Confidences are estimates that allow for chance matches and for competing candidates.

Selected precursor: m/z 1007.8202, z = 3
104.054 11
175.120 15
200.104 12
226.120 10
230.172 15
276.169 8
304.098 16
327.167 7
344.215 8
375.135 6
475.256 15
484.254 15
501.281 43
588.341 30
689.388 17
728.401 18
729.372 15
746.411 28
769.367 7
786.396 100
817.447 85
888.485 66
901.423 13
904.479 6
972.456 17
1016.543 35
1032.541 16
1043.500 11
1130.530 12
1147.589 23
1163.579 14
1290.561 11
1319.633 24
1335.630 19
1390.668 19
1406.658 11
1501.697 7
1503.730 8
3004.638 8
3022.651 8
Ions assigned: 104.054 [imm(M)], 175.120 [y1], 200.104 [internal-AQ], 226.120 [internal-PQ], 230.172 [intact tag], 276.169 [y2], 327.167 [internal-PQT], 344.215 [b1], 475.256 [b2], 484.254 [y4-NH3], 501.281 [y4], 588.341 [b3], 689.388 [b4], 728.401 [b5-H2O], 729.372 [y6], 746.411 [b5], 769.367 [y7-NH3], 786.396 [y7], 817.447 [b6], 888.485 [b7], 901.423 [y8], 972.456 [y9], 1016.543 [b8], 1043.500 [y10], 1130.530 [y11], 1163.579 [b9], 1290.561 [y12], 1335.630 [b11], 1406.658 [b12]
ID: [TMT6plex]-NMITGAAQM[Oxidation]DGAILVC[Carbamidomethyl]SAADGPMPQTR (99%)
Modifications: a TMT 6/10/11-plex tag on the N-terminus, oxidation on M9 and carbamidomethylation on C16 | Formula: C121[13C]4H210N35[15N]O42S4 | Precursor mass error: -0.1 ppm | Backbone bonds with an ion: 21 of 26 | Order not shown by the fragments: D10-G11, I13-V15, P22-M23, P24-Q25

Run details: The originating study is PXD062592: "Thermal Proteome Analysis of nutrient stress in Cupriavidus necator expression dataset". The sample originates from Cupriavidus necator H16. The sample was digested using trypsin. Instrument | Q Exactive. Peaks come from MaxQuant's processed lists, in which most multiply charged fragments are given as 1+.